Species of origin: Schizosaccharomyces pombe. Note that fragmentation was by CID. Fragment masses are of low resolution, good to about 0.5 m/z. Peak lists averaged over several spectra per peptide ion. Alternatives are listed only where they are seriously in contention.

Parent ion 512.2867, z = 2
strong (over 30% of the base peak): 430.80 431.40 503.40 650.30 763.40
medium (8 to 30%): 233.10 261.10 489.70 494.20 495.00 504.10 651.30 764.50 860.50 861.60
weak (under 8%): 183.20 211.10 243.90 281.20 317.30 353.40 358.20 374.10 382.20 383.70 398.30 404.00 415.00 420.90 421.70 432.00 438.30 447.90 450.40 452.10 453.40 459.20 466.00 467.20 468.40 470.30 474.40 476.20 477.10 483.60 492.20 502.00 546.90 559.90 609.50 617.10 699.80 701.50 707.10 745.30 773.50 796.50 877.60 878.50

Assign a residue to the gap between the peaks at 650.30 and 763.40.
Subtraction gives 113.10, which matches the residue mass of leucine or isoleucine (L/I) (113.08).

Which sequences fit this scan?
YPIFWGLK, 0.99

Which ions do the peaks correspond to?
a2 233.10 | b2 261.10 | y3 317.30 | b3 374.10 | y7 2+ 430.80 | p-NH3 2+ 504.10 | y5 650.30 | y5 M+1 651.30 | y6 763.40 | y7 860.50 | y7 M+1 861.60 | b7 877.60 | b7 M+1 878.50